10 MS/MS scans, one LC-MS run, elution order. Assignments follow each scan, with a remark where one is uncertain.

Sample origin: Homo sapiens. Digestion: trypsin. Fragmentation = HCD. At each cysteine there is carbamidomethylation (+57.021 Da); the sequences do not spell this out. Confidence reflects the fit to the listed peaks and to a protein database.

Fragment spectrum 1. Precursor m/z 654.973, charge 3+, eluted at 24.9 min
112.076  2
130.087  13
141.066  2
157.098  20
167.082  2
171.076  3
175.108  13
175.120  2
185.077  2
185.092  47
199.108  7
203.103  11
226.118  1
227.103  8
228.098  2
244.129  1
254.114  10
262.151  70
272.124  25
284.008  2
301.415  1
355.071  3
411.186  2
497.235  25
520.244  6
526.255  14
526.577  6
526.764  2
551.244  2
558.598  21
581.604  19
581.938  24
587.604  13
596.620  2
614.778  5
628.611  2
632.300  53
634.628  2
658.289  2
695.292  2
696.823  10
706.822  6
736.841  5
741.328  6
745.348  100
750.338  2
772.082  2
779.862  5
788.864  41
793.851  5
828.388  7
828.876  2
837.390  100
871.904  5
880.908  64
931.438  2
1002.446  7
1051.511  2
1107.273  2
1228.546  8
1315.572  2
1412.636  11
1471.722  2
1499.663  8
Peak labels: 175.120 -> y1 +R, 262.151 -> y2 +S, 551.244 -> y5 +SSD, 695.292 -> y7 +GS, 1051.511 -> y10 +RLS, 526.255 -> y10(2+), 632.300 -> y12(2+) +PD, 696.823 -> y13(2+) +E, 745.348 -> y14(2+) +P, 788.864 -> y15(2+) +S, 837.390 -> y16(2+) +P, 558.598 -> y16(3+), 880.908 -> y17(2+) +S, 587.604 -> y17(3+), 931.438 -> y18(2+) +T, 203.103 -> b2 +TT, 736.841 -> y14-17(2+), 779.862 -> y15-18(2+), 828.388 -> y16-18(2+), 828.876 -> y16-17(2+), 871.904 -> y17-18(2+), 185.092 -> b2-18, 272.124 -> b3-18, 175.108 -> a2, 199.108 -> int(PE-28), 227.103 -> int(PE), 411.186 -> int(PSPE)
Rank 1: TTSPSPEPDRLSGSSSDSR
Posterior probability: 0.99
Could also be: nothing close

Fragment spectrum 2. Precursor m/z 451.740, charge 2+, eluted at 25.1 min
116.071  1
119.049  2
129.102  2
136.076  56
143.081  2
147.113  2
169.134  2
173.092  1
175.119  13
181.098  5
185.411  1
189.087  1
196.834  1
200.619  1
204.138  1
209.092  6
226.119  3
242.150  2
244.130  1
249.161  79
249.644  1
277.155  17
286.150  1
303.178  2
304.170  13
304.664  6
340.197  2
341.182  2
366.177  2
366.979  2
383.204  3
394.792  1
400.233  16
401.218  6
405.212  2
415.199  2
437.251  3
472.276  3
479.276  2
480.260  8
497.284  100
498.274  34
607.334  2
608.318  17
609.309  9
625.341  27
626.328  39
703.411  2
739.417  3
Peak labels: 175.119 -> y1 +R, 303.178 -> y2 +Q, 400.233 -> y3 +P, 497.284 -> y4 +P, 626.328 -> y5 +Q[+0.9840], 739.417 -> y6 +I, 277.155 -> b2 +YI, 286.150 -> y2-17, 383.204 -> y3-17, 479.276 -> y4-18, 480.260 -> y4-17, 249.161 -> a2, 226.119 -> int(PQ), 136.076 -> imm. Y
Rank 1: YIQ[+0.9840]PPQR
Posterior probability: 0.98
Could also be: nothing close

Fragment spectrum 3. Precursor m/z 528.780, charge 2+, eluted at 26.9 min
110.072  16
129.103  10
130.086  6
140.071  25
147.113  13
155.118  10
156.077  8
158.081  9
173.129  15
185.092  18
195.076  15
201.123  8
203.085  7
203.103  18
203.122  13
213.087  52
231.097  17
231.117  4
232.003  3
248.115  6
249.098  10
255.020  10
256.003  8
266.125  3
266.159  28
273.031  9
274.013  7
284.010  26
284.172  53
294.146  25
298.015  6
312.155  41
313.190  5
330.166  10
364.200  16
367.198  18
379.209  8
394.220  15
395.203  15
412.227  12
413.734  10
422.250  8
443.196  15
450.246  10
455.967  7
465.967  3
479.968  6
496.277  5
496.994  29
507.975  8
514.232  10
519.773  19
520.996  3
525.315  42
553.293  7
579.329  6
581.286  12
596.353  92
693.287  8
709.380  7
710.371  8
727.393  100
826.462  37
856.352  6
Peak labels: 147.113 -> y1 +K, 284.172 -> y2 +H, 412.227 -> y3 +Q, 525.315 -> y4 +L, 596.353 -> y5 +A, 727.393 -> y6 +M, 364.200 -> y6(2+), 826.462 -> y7 +V, 413.734 -> y7(2+), 231.097 -> b2 +ET, 330.166 -> b3 +V, 129.103 -> y1-18, 130.086 -> y1-17, 266.159 -> y2-18, 394.220 -> y3-18, 395.203 -> y3-17, 579.329 -> y5-17, 710.371 -> y6-17, 213.087 -> b2-18, 312.155 -> b3-18, 443.196 -> b4-18, 514.232 -> b5-18, 203.103 -> a2, 519.773 -> p-18(2+), 173.129 -> int(TV-28), 201.123 -> int(TV), 203.085 -> int(MA), 203.122 -> int(VM-28), 231.117 -> int(VM), 266.125 -> int(QH), 313.190 -> int(ALQ), 379.209 -> int(LQH), 450.246 -> int(ALQH), 110.072 -> imm. H
Rank 1: ETVMALQHK
Posterior probability: 0.99
Could also be: nothing close

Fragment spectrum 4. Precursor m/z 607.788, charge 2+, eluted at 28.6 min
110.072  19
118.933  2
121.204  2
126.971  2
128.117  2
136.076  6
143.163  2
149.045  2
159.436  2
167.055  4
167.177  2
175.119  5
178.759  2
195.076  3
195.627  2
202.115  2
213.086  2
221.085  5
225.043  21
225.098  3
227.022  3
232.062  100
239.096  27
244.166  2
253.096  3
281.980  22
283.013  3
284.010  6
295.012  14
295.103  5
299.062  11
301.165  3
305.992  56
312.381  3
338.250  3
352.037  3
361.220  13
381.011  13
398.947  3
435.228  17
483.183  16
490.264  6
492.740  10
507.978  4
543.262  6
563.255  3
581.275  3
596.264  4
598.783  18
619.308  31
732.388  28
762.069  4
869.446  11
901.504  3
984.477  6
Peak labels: 175.119 -> y1 +R, 361.220 -> y3 +SV, 490.264 -> y4 +E, 619.308 -> y5 +E, 732.388 -> y6 +I, 869.446 -> y7 +H, 435.228 -> y7(2+), 984.477 -> y8 +D, 492.740 -> y8(2+), 543.262 -> y9(2+) +T, 483.183 -> b4, 596.264 -> b5 +I, 213.086 -> b2-18, 598.783 -> p-18(2+), 110.072 -> imm. H
Rank 1: [+42.0106]-STDHIEESVR
Posterior probability: 0.99
Could also be: nothing close

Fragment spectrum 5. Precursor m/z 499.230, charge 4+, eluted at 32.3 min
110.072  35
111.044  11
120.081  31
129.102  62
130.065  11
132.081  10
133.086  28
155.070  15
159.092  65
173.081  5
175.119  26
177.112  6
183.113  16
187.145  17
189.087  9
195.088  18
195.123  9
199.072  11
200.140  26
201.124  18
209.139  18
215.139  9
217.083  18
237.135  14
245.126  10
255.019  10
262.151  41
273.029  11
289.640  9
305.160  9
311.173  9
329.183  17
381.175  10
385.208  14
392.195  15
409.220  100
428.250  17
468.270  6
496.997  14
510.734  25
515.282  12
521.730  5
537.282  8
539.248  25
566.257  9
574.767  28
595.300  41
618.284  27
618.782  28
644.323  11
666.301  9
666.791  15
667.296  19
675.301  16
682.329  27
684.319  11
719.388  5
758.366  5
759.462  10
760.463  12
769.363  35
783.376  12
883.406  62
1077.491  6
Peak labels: 175.119 -> y1 +R, 262.151 -> y2 +S, 409.220 -> y3 +F, 595.300 -> y4 +W, 682.329 -> y5 +S, 769.363 -> y6 +S, 883.406 -> y7 +N, 510.734 -> y8(2+) +H, 1077.491 -> y9 +G, 539.248 -> y9(2+), 574.767 -> y10(2+) +A, 618.284 -> y11(2+) +S, 675.301 -> y12(2+) +N, 200.140 -> b2 +AK, 329.183 -> b3 +E, 428.250 -> b4 +V, 515.282 -> b5 +S, 644.323 -> b6 +E, 758.366 -> b7 +N, 245.126 -> y2-17, 392.195 -> y3-17, 289.640 -> y4-17(2+), 566.257 -> y10-17(2+), 666.301 -> y12-18(2+), 666.791 -> y12-17(2+), 183.113 -> b2-17, 311.173 -> b3-18, 189.087 -> int(SE-28), 195.088 -> int(GH), 199.072 -> int(SE-18), 217.083 -> int(SE), 110.072 -> imm. H, 120.081 -> imm. F, 159.092 -> imm. W, 618.782 -> y11(2+) 13C, 667.296 -> y12-17(2+) 13C
Rank 1: AKEVSENSAGHNSSWFSR with an M+1 precursor
Posterior probability: 0.60
Could also be: AKEVSEN[+0.9840]SAGHNSSWFSR (prob. 0.25)
Either deamidation, or the instrument picked a heavier isotope.

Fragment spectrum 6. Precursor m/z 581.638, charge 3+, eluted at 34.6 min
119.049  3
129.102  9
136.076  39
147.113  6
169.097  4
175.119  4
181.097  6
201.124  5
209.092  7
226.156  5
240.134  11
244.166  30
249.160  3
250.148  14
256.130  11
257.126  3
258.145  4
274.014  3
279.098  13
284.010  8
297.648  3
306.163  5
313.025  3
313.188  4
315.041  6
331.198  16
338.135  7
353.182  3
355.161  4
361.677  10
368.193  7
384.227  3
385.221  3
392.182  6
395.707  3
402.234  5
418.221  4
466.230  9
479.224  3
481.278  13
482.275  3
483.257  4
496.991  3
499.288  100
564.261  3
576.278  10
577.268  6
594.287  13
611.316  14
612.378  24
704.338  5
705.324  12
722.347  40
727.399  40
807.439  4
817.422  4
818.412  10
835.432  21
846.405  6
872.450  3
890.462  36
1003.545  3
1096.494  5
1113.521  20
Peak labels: 147.113 -> y1 +K, 244.166 -> y2 +P, 331.198 -> y3 +S, 402.234 -> y4 +A, 499.288 -> y5 +P, 250.148 -> y5(2+), 612.378 -> y6 +I, 727.399 -> y7 +D, 890.462 -> y8 +Y, 1003.545 -> y9 +L, 807.439 -> y14(2+), 129.102 -> y1-18, 226.156 -> y2-18, 313.188 -> y3-18, 384.227 -> y4-18, 481.278 -> y5-18, 872.450 -> y8-18, 209.092 -> b2-18, 338.135 -> b3-18, 466.230 -> b4-18, 594.287 -> b5-18, 297.648 -> b5-18(2+), 722.347 -> b6-18, 361.677 -> b6-18(2+), 835.432 -> b7-18, 418.221 -> b7-18(2+), 1113.521 -> b9-18, 169.097 -> int(PA), 240.134 -> int(EK-18), 256.130 -> int(PAS), 257.126 -> int(QQ), 258.145 -> int(EK), 279.098 -> int(YD), 353.182 -> int(PASP), 385.221 -> int(KQQ), 392.182 -> int(LYD), 483.257 -> int(PEKQ), 611.316 -> int(PEKQQ), 136.076 -> imm. Y
Rank 1: EPEKQQLYDIPASPK
Posterior probability: 0.99
Could also be: nothing close

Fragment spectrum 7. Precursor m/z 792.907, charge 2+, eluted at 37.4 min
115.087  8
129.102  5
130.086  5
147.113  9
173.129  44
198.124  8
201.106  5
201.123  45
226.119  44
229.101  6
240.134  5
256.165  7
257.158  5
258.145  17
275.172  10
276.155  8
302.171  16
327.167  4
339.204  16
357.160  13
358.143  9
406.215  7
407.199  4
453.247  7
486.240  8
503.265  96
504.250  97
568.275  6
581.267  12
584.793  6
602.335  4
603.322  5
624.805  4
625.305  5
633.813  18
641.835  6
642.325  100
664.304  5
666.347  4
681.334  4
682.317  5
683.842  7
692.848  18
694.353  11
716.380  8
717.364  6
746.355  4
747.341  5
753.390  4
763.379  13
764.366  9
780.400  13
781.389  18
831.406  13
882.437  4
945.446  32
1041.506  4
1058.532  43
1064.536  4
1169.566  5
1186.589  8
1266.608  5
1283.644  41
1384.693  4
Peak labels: 147.113 -> y1 +K, 275.172 -> y2 +Q, 406.215 -> y3 +M, 503.265 -> y4 +P, 602.335 -> y5 +V, 716.380 -> y6 +N, 831.406 -> y7 +N[+0.9840], 945.446 -> y8 +N, 1058.532 -> y9 +L, 1186.589 -> y10 +Q, 1283.644 -> y11 +P, 642.325 -> y11(2+), 1384.693 -> y12 +T, 692.848 -> y12(2+), 201.123 -> b2 +SL, 302.171 -> b3 +T, 129.102 -> y1-18, 130.086 -> y1-17, 258.145 -> y2-17, 486.240 -> y4-17, 1041.506 -> y9-17, 1169.566 -> y10-17, 1266.608 -> y11-17, 633.813 -> y11-17(2+), 683.842 -> y12-18(2+), 1064.536 -> b10-18, 173.129 -> a2, 198.124 -> int(PQ-28), 201.106 -> int(PM-28), 226.119 -> int(PQ), 229.101 -> int(PM), 327.167 -> int(TPQ), 339.204 -> int(PQL), 357.160 -> int(PMQ), 453.247 -> int(PQLN), 568.275 -> int(PQLNN[+0.9840]), 682.317 -> int(PQLNN[+0.9840]N)
Rank 1: SLTPQLNN[+0.9840]NVPMQK
Posterior probability: 0.55
Could also be: SLTPQLNNN[+0.9840]VPMQK (prob. 0.40)
The fragments leave the site open.

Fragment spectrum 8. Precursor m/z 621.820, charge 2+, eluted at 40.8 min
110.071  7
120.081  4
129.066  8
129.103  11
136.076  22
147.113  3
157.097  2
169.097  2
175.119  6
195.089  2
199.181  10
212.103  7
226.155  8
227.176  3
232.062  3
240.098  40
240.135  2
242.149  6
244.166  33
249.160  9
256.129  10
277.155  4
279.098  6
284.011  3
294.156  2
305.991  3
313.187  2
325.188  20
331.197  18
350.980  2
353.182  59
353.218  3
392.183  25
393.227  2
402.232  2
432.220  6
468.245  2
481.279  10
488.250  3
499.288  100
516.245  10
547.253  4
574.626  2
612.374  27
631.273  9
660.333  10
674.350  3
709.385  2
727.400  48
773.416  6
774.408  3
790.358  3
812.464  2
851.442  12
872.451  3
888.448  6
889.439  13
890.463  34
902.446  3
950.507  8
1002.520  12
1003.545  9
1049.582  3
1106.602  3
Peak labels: 147.113 -> y1 +K, 244.166 -> y2 +P, 331.197 -> y3 +S, 402.232 -> y4 +A, 499.288 -> y5 +P, 612.374 -> y6 +I, 727.400 -> y7 +D, 890.463 -> y8 +Y, 1003.545 -> y9 +L, 240.098 -> b2 +[-17.0265]-QQ, 353.182 -> b3 +L, 516.245 -> b4 +Y, 631.273 -> b5 +D, 129.103 -> y1-18, 226.155 -> y2-18, 313.187 -> y3-18, 481.279 -> y5-18, 709.385 -> y7-18, 872.451 -> y8-18, 212.103 -> a2, 325.188 -> a3, 488.250 -> a4, 169.097 -> int(PA), 242.149 -> int(QL), 249.160 -> int(LY-28), 256.129 -> int(PAS), 277.155 -> int(LY), 279.098 -> int(YD), 392.183 -> int(LYD), 136.076 -> imm. Y
Rank 1: [-17.0265]-QQLYDIPASPK
Posterior probability: 0.99
Could also be: nothing close

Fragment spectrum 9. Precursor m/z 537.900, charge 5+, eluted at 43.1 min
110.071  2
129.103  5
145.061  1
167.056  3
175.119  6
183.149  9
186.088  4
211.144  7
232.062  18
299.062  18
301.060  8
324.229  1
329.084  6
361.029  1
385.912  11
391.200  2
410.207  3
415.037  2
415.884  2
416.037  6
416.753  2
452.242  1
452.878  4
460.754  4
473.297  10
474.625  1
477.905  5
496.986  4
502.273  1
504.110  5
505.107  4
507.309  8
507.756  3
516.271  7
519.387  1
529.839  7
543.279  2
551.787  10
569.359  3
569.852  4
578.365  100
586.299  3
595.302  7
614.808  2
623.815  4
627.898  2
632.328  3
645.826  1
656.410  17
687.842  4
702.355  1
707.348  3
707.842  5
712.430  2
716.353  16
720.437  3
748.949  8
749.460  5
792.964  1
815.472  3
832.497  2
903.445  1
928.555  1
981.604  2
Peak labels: 175.119 -> y1 +R, 832.497 -> y7, 416.753 -> y7(2+), 473.297 -> y8(2+) +I, 529.839 -> y9(2+) +L, 578.365 -> y10(2+) +P, 385.912 -> y10(3+), 627.898 -> y11(2+) +V, 656.410 -> y12(2+) +G, 720.437 -> y13(2+) +Q, 748.949 -> y14(2+) +G, 507.309 -> b5, 452.242 -> b9(2+), 516.271 -> b10(2+) +Q, 551.787 -> b11(2+) +A, 595.302 -> b12(2+) +S, 623.815 -> b13(2+) +G, 687.842 -> b14(2+) +Q, 716.353 -> b15(2+) +G, 477.905 -> b15(3+), 543.279 -> b17(3+) +VP, 815.472 -> y7-17, 928.555 -> y8-17, 569.359 -> y10-18(2+), 569.852 -> y10-17(2+), 507.756 -> b10-17(2+), 586.299 -> b12-18(2+), 614.808 -> b13-18(2+), 707.348 -> b15-18(2+), 707.842 -> b15-17(2+), 145.061 -> int(SG), 183.149 -> int(PL-28), 186.088 -> int(GQ), 211.144 -> int(PL), 324.229 -> int(PLI), 110.071 -> imm. H
Rank 1: KAGLHPPDSQASGQGVPLISVTTLRR
Posterior probability: 0.99
Could also be: nothing close

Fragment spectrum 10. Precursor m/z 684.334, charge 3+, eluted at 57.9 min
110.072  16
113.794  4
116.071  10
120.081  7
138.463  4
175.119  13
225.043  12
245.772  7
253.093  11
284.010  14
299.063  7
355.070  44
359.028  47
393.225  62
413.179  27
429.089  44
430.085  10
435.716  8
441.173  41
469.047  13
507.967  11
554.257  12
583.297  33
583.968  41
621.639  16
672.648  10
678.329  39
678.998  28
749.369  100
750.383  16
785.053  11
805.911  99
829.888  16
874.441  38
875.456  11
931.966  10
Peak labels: 175.119 -> y1 +R, 393.225 -> y3 +FA, 749.369 -> y12(2+), 805.911 -> y13(2+) +I, 874.441 -> y14(2+) +H, 583.297 -> y14(3+), 621.639 -> y15(3+) +D, 441.173 -> b4, 554.257 -> b5 +I, 829.888 -> b14(2+), 413.179 -> a4, 678.329 -> p-18(3+), 253.093 -> int(DH), 110.072 -> imm. H, 120.081 -> imm. F
Rank 1: STDHIEESVREFLDFAR
Posterior probability: 0.90
Could also be: nothing close